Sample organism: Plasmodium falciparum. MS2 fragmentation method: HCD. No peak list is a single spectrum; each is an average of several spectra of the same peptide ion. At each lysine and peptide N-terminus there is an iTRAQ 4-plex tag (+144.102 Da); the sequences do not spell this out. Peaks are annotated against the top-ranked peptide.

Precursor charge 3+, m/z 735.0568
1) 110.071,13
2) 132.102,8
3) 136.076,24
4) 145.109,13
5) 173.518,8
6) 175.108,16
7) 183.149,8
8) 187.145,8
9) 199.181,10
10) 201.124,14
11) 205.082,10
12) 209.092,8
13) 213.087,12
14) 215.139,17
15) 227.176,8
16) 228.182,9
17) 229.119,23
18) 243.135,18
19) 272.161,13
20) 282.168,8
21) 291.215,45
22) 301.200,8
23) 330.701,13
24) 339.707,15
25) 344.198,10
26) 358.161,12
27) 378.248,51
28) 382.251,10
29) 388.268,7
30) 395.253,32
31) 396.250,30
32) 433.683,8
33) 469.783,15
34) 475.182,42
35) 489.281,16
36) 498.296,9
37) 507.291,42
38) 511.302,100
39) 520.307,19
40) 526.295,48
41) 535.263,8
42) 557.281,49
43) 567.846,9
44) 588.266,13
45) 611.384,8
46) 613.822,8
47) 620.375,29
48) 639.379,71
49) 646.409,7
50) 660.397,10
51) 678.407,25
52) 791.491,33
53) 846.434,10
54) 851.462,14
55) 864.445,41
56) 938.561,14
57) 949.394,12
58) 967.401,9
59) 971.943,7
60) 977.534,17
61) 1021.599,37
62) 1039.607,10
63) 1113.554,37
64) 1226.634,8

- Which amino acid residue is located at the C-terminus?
  Residue: lysine (K).

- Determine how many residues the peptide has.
  16 residues.

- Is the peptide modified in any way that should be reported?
  No modification to report.

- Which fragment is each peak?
  y1 291.215 | y2 378.248 | y3 507.291 | y4 620.375 | y6 864.445 | y7 977.534 | b1 282.168 | b2 395.253 | b3 526.295 | b4 639.379 | b6 851.462 | b8 1113.554 | b8^2 557.281 | b9 1226.634 | b9^2 613.822 | y3-H2O 489.281 | y6-H2O 846.434 | a3 498.296 | a4 611.384 | internal LL-CO 199.181 | internal DL-CO 201.124 | internal PD 213.087 | internal LE-CO 215.139 | internal LL 227.176 | internal DL 229.119 | internal LE 243.135 | internal LED 358.161 | internal PDFD 475.182 | internal PDFDL 588.266 | imm(H) 110.071 | cleaved tag 145.109

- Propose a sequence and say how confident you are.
  HLMLPDFDLLEDIESK [near certain, 99%]

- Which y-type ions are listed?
  y1, y2, y3, y4, y6 and y7.

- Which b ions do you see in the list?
  b1, b2, b3, b4, b6, b8 and b9.

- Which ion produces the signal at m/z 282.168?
  What appears at m/z 282.168 is b1, namely the first residue (H), charge 1+.